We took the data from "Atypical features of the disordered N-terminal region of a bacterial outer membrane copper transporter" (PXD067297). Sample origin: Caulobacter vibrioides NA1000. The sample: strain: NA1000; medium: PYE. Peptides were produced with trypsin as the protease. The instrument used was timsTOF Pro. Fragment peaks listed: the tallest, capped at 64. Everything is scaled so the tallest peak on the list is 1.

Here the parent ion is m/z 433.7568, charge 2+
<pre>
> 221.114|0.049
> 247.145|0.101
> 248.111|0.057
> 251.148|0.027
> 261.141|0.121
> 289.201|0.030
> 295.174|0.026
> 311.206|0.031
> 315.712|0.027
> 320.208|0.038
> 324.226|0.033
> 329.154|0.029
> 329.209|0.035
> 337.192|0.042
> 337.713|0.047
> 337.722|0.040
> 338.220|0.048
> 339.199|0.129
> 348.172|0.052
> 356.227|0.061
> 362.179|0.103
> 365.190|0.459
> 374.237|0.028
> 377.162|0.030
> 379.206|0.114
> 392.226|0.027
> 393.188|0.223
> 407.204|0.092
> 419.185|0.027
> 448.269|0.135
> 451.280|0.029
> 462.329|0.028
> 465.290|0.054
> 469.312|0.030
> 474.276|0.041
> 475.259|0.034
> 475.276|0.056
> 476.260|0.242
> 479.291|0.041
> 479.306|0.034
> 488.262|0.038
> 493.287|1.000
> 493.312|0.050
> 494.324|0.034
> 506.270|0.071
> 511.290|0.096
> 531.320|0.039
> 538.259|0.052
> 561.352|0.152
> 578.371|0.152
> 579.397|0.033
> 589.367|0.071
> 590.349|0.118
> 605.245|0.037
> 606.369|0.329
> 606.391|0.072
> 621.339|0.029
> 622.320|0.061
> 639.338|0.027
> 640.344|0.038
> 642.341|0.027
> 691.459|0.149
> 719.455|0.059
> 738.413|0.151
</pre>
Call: KVQHLLE 99%
Theoretical neutral mass: 865.5022 Da; Intensity explained: 61%; Bond coverage: 6 of 6; Protein: Large ribosomal subunit protein uL30 (rpmD, B8H4F2); Measured neutral mass: 865.499 Da
Peak labels:
247.145 b4++
251.148 internal-HL
261.141 y2+
295.174 b5-NH3++
338.220 b3-H2O+
339.199 b3-NH3+
356.227 b3+
365.190 internal-VQH
379.206 internal-QHL
465.290 a4+
475.276 b4-H2O+
476.260 b4-NH3+
493.287 b4+
511.290 y4+
578.371 a5+
606.369 b5+
621.339 y5-H2O+
622.320 y5-NH3+
639.338 y5+
691.459 a6+
719.455 b6+
738.413 y6+